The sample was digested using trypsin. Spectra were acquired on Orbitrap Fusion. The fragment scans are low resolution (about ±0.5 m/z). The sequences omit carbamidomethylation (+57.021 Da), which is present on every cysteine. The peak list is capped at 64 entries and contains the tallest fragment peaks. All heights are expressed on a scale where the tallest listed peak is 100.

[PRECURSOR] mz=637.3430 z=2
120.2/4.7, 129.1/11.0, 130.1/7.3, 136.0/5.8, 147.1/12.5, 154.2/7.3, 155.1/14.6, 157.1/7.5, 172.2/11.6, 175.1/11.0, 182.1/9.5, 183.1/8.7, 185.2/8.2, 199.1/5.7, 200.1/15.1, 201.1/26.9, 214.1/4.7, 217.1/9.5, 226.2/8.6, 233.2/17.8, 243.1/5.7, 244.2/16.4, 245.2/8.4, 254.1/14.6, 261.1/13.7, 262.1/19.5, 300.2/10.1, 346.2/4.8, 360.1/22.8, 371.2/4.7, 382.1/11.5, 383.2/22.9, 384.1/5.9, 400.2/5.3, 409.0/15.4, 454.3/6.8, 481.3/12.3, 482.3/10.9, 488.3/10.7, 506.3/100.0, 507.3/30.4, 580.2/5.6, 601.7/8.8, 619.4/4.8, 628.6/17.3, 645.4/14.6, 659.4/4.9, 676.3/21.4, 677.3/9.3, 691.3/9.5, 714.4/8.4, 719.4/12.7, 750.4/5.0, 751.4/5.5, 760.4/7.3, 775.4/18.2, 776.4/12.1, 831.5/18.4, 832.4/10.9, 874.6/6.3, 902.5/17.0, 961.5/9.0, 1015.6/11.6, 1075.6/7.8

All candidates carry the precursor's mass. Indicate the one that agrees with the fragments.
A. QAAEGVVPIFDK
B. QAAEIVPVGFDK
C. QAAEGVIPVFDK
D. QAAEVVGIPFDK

The answer is QAAEVVGIPFDK, option D. b and y ions matched in the spectrum: 8 for A, 6 for B, 7 for C and 10 for D.

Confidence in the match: 0.99
Marked peaks: 506.3 is y_4 | 507.3 is y_4 isotope | 383.2 is b_4-NH3 | 676.3 is y_6 | 262.1 is y_2 | 775.4 is y_7 | 628.6 is prec-H2O++ | 200.1 is b_2 | 254.1 is b_3-NH3 | 147.1 is y_1 | 172.2 is a_2 | 382.1 is b_4-H2O | 129.1 is y_1-H2O | 182.1 is b_2-H2O | 677.3 is y_6 isotope | 874.6 is y_8 | 384.1 is b_4-NH3 isotope | 243.1 is a_3 | 580.2 is b_6-H2O | 751.4 is b_8-NH3 | 400.2 is b_4 | 750.4 is b_8-H2O | 659.4 is y_6-NH3 | 619.4 is y_5 | 120.2 is immonium F